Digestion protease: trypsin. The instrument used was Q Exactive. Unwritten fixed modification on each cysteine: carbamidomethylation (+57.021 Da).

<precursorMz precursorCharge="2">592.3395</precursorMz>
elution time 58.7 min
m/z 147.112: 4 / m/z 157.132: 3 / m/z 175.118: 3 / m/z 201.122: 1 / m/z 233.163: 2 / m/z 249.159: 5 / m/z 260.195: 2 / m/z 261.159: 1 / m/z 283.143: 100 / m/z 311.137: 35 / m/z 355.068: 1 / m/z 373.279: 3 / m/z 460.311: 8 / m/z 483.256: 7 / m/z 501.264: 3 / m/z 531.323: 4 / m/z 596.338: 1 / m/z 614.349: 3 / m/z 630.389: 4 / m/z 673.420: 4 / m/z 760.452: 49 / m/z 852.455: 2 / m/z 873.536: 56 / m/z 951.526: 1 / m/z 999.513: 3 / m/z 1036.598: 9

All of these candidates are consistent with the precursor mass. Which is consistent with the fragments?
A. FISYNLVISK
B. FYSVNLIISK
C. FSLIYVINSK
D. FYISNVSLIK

D fits best.

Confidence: secure, 99%
Fragment ions: y1 at 147.112; int(IS) at 201.122; y2 at 260.195; a2 at 283.143; b2 at 311.137; y3 at 373.279; y4 at 460.311; y6 at 673.420; y7 at 760.452; y8 at 873.536; y9 at 1036.598
Looks chimeric with: VGLPVRDDVPVVGIVSR [z=3] - y1 at 175.118; y5 at 531.323; y6 at 630.389; b8 at 852.455; b9 at 951.526